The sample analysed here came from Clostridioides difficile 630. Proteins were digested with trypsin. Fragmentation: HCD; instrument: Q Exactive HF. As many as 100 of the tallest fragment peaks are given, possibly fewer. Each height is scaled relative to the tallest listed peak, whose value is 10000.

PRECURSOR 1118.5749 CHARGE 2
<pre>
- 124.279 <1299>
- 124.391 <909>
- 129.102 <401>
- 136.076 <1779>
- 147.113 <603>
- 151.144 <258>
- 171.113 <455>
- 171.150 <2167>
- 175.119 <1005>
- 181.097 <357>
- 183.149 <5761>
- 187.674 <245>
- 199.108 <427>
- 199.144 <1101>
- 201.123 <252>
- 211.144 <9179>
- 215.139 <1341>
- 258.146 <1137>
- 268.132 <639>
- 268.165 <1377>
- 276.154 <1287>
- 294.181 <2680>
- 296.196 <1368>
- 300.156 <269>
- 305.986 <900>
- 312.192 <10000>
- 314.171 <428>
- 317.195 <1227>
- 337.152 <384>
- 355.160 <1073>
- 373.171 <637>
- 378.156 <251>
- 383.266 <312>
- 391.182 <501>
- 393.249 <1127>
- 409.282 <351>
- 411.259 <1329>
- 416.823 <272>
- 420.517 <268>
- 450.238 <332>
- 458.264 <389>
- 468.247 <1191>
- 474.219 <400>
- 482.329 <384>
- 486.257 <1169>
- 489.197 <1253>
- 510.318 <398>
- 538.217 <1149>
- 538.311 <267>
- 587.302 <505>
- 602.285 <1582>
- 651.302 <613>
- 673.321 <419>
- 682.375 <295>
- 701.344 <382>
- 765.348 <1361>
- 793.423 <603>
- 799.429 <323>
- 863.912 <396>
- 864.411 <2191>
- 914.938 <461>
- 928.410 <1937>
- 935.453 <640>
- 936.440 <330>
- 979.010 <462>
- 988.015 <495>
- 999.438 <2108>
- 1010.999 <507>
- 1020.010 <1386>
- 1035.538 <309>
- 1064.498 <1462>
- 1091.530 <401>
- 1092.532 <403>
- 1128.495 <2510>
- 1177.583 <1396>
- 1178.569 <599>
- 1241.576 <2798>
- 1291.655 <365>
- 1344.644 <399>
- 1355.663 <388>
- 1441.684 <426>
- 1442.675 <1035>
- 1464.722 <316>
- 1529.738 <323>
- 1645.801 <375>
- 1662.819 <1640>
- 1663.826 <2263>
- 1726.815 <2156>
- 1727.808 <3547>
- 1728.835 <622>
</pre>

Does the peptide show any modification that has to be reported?
Yes; oxidation on M17.

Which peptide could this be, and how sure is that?
VVPLTPTSSILEAYNLM[Oxidation]DEK
Posterior probability: 99%
Competing matches: n/a

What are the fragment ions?
129.10 -> y1-H2O | 136.08 -> imm(Y) | 147.11 -> y1 | 171.15 -> a2 | 199.14 -> b2 | 258.15 -> y2-H2O | 276.15 -> y2 | 294.18 -> int PLT-H2O | 296.20 -> b3 | 300.16 -> int TPT | 312.19 -> int PLT | 314.17 -> int LEA | 373.17 -> y3-H2O | 391.18 -> y3 | 409.28 -> b4 | 411.26 -> int VPLT | 474.22 -> y4-CH4SO | 486.26 -> int PTSSI | 538.22 -> y4 | 587.30 -> y5-CH4SO | 651.30 -> y5 | 701.34 -> y6-CH4SO | 765.35 -> y6 | 863.91 -> y15^2 | 864.41 -> y7-CH4SO | 928.41 -> y7 | 935.45 -> y8-CH4SO | 999.44 -> y8 | 1011.00 -> y18-NH3^2 | 1128.50 -> y9 | 1241.58 -> y10 | 1441.68 -> y12 | 1464.72 -> y13-CH4SO | 1662.82 -> y15-CH4SO | 1663.83 -> y15-CH4SO M+1 | 1726.82 -> y15 | 1727.81 -> y15 M+1

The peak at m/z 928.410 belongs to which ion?
The ion y7 accounts for m/z 928.410: the last 7 residues (YNLMDEK), charge 1+.

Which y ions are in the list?
y1, y2, y3, y4, y5, y6, y7, y8, y9, y10, y12 and y15.